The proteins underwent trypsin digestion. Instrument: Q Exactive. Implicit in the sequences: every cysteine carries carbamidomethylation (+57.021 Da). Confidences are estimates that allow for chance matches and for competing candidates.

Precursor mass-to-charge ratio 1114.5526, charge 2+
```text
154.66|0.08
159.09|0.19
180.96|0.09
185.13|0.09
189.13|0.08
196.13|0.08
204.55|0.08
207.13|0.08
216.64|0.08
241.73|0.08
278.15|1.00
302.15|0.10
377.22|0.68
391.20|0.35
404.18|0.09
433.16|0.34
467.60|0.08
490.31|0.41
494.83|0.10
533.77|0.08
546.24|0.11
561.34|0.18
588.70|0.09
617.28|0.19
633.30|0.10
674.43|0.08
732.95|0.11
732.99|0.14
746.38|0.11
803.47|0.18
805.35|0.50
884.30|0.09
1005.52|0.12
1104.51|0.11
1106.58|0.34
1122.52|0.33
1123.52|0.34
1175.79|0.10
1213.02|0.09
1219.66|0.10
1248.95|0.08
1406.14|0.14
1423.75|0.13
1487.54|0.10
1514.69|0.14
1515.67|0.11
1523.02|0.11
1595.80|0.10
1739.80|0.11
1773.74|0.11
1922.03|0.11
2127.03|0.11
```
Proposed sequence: KFDQNGDGFITSDELALVMK
Confidence: 99%
Not ruled out: none close
PTMs: none | Elemental formula: C98H154N24O33S | Matched intensity: 61%
Peaks accounted for: 185.13 internal-LA, 278.15 y2, 377.22 y3, 391.20 b3, 433.16 internal-TSDE, 490.31 y4, 561.34 y5, 633.30 b5, 674.43 y6, 803.47 y7, 805.35 b7, 1005.52 y9, 1104.51 b10-H2O, 1106.58 y10, 1122.52 b10, 1123.52 b10 isotope, 1219.66 y11, 1423.75 y13, 1595.80 y15